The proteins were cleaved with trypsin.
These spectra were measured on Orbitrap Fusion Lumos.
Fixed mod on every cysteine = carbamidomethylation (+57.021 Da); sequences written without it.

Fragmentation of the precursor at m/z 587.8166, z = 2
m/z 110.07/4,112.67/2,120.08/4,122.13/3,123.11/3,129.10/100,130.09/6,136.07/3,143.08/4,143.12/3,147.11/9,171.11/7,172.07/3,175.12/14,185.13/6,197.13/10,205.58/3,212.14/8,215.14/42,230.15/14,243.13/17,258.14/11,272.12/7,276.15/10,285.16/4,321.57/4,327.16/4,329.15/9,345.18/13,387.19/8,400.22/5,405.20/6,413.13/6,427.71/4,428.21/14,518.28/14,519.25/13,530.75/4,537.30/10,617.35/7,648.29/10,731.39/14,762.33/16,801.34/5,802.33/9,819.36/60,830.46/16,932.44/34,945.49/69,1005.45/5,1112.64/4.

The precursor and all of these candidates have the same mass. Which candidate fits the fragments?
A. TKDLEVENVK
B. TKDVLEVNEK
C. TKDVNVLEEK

Option C. Matches among the b and y ions: 6 for A, 8 for B and 11 for C.

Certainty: almost certain, 99%
Fragment annotation: y1-H2O at 129.10, y8 at 945.49, y7 at 830.46, int. DVNV at 428.21, y6 at 731.39, y4 at 518.28, b2 at 230.15, b3 at 345.18, y2-H2O at 258.14, y2 at 276.15, y9(2+) at 537.30, y1 at 147.11, int. DVN at 329.15, y3-H2O at 387.19, b2-H2O at 212.14, y5 at 617.35, y3 at 405.20, y1-NH3 at 130.09, b3-H2O at 327.16
Likely co-fragmented peptide: EIIGNESQER (2+, m/z 587.79): y1 at 175.12, b2 at 243.13, y4 at 519.25, y5 at 648.29, y6 at 762.33, y7 at 819.36, y8 at 932.44